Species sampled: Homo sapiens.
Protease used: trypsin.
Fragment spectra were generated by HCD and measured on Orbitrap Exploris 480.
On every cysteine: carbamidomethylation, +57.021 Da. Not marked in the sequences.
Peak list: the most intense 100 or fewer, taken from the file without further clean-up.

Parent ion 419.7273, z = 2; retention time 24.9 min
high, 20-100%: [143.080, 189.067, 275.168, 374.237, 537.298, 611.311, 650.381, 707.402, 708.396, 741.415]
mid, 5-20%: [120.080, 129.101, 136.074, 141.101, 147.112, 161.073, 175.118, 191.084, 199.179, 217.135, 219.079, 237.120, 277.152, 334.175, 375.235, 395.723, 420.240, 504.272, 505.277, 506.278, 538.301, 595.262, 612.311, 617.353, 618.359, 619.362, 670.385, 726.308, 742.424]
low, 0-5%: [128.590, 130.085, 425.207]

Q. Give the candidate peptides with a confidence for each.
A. MGIYVGAK
Conf.: 99%

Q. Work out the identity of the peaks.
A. y1 147.11; y3 275.17; y4 374.24; y5 537.30; y6 650.38; y7 707.40; b2 189.07; y1-H2O 129.10; y1-NH3 130.09; a2 161.07; internal IY 277.15; internal GIY 334.18; immonium Y 136.07; y5 M+1 538.30

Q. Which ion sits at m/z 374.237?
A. Identity of m/z 374.237: y4 - the last 4 residues (VGAK), charge 1+.

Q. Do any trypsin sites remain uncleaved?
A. Zero missed sites.

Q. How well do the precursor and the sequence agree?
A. Computed m/z 419.7282, giving -2.2 ppm error.